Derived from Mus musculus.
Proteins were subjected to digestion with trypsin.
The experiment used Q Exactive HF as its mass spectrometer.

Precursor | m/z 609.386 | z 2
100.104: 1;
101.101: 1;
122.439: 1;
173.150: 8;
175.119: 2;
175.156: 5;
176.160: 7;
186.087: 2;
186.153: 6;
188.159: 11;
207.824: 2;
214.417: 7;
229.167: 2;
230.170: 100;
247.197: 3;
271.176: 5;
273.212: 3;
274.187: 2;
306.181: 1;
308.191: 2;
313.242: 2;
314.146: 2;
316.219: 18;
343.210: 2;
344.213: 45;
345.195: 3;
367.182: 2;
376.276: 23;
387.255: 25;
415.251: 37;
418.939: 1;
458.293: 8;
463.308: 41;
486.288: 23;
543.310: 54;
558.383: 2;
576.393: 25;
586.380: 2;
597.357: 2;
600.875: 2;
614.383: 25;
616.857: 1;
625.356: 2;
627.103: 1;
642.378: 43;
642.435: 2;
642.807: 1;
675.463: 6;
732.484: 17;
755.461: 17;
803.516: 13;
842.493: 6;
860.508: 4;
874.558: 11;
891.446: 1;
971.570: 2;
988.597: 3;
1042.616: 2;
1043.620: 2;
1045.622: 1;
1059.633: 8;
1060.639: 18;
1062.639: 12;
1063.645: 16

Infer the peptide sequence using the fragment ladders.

Precursor record: m/z 609.386 | charge 2+ | neutral mass 1216.757 Da.

y series, C-terminal residue first, counted from water plus a proton (19.018):
y1 376.276: +357.258 = K(+229.16)
y2 463.308: +87.032 = S
y3 576.393: +113.085 = L/I
y4 675.463: +99.070 = V
y5 732.484: +57.021 = G
y6 803.516: +71.032 = A
y7 874.558: +71.042 = A
Whole peptide (MH+) minus the last y ion: 343.21 = N with the terminal +229.16

For the b series, read from the N-terminus and start from a proton (1.007):
b1 344.213: +343.206 = N with the terminal +229.16
b2 415.251: +71.038 = A
b3 486.288: +71.037 = A
b4 543.310: +57.022 = G
b5 642.378: +99.068 = V
b6 755.461: +113.083 = L/I
b7 842.493: +87.032 = S
Delta (MH+ - H2O - last b): 357.26 = K(+229.16)

[+229.1629]-NAAGVISK[+229.1629] is the matched peptide, and its calculated mass is 1216.755 Da. The masses do not tell L from I, so that choice is not read from the ladders.

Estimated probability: 0.99
Peak identities:
ion	m/z
y1	376.276
y2	463.308
y3	576.393
y4	675.463
y5	732.484
y6	803.516
y7	874.558
b1	344.213
b2	415.251
b3	486.288
b4	543.310
b5	642.378
b6	755.461
b7	842.493
y3-H2O	558.383
b5-NH3	625.356
a1	316.219
a2	387.255
a3	458.293
a5	614.383
p-NH3++	600.875
cleaved tag	230.170